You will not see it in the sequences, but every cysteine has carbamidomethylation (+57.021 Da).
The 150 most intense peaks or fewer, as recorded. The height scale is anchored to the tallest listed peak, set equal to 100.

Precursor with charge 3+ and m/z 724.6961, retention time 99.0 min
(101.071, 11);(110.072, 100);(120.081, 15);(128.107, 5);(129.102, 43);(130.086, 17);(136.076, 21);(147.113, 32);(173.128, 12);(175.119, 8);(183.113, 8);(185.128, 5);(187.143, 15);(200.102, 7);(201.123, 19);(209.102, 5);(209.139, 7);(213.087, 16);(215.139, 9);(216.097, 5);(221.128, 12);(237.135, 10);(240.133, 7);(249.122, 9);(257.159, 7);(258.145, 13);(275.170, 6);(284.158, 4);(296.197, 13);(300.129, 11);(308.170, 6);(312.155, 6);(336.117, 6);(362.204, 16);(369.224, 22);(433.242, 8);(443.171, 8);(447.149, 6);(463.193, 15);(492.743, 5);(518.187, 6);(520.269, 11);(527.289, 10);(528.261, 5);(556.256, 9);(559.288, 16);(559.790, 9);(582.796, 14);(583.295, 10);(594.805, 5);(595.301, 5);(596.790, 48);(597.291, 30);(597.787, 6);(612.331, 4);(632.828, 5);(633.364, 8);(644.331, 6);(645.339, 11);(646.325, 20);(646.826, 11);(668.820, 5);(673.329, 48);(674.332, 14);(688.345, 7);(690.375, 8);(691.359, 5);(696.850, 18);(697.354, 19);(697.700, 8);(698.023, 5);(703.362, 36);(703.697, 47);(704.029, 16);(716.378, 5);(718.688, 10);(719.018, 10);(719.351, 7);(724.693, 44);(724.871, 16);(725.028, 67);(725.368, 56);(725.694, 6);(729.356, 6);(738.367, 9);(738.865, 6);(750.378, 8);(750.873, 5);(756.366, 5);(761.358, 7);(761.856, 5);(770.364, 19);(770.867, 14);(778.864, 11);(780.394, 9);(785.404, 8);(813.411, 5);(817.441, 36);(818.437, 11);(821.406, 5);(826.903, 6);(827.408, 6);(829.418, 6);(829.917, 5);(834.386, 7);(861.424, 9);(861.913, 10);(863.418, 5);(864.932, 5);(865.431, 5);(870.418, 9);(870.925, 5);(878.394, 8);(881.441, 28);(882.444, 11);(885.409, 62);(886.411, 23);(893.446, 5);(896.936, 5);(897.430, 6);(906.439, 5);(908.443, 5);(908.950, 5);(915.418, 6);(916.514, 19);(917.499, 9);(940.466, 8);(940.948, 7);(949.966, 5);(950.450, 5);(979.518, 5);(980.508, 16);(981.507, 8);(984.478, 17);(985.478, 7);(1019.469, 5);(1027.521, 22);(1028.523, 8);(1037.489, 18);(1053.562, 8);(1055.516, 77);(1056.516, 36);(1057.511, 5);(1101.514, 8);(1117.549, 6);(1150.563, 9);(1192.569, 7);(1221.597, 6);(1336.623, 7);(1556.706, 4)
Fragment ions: 110.07 = imm(H), 1055.52 = b9, 725.03 = precursor^3+ M+1, 885.41 = b7, 725.37 = precursor^3+ M+2, 596.79 = b10^2+, 673.33 = b5, 703.70 = precursor-CH4SO^3+ M+1, 724.69 = precursor^3+, 129.10 = y1-H2O, 703.36 = precursor-CH4SO^3+, 1056.52 = b9 M+1, 817.44 = y8-CH4SO, 147.11 = y1, 597.29 = b10^2+ M+1, 881.44 = y8, 886.41 = b7 M+1, 1027.52 = a9, 136.08 = imm(Y), 646.33 = b11^2+, 770.36 = b13^2+, 697.35 = b12^2+ M+1, 916.51 = y9-CH4SO, 201.12 = int VT, 696.85 = b12^2+, 1037.49 = b9-H2O, 130.09 = y1-NH3, 984.48 = b8, 559.29 = y10^2+, 362.20 = y3, 213.09 = int PD, 704.03 = precursor-CH4SO^3+ M+2, 980.51 = y9, 463.19 = b3, 674.33 = b5 M+1, 770.87 = b13^2+ M+1, 258.15 = y2-NH3, 173.13 = int VT-CO, 646.83 = b11^2+ M+1, 101.07 = imm(Q), 645.34 = a5, 520.27 = y5, 818.44 = y8-CH4SO M+1, 882.44 = y8 M+1, 300.13 = b2, 861.91 = b15-NH3^2+, 527.29 = y10-CH4SO^2+, 237.14 = int HV, 719.02 = precursor-H2O^3+ M+1, 718.69 = precursor-H2O^3+, 870.42 = b15^2+, 559.79 = y10^2+ M+1, 780.39 = y7, 861.42 = b15-H2O^2+, 981.51 = y9 M+1, 183.11 = int VT-H2O, 1053.56 = y10-CH4SO, 1028.52 = a9 M+1, 433.24 = y4, 633.36 = y6, 940.47 = b17-H2O^2+, 750.38 = y14^2+, 257.16 = y2-H2O, 1192.57 = b10, 719.35 = precursor-H2O^3+ M+2, 940.95 = b17-NH3^2+, 209.14 = int HV-CO, 688.35 = b12-NH3^2+, 761.36 = b13-H2O^2+, 985.48 = b8 M+1, 275.17 = y2, 308.17 = int VAH, 1117.55 = y10, 312.16 = int PDV, 597.79 = b10^2+ M+2, 826.90 = b14^2+, 644.33 = y12^2+, 827.41 = b14^2+ M+1, 863.42 = y8-H2O, 492.74 = b8^2+, 594.81 = y11^2+, 209.10 = int AH, 896.94 = b16-H2O^2+, 216.10 = int SQ, 528.26 = b9^2+, 1057.51 = b9 M+2, 750.87 = y14^2+ M+1, 870.93 = b15^2+ M+1, 595.30 = y11^2+ M+1, 761.86 = b13-H2O^2+ M+1
Suggested sequence: (+27.99)-RDYPLPDVAHVTM(+15.99)LSASQK (fair)

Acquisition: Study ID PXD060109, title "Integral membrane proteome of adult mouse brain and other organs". Species of origin: Mus musculus. Conditions of this sample: genotype: wild type; material: heart; extract: integral membrane fraction (carbonate-extracted); time: adult. The peptides come from proteins digested with trypsin.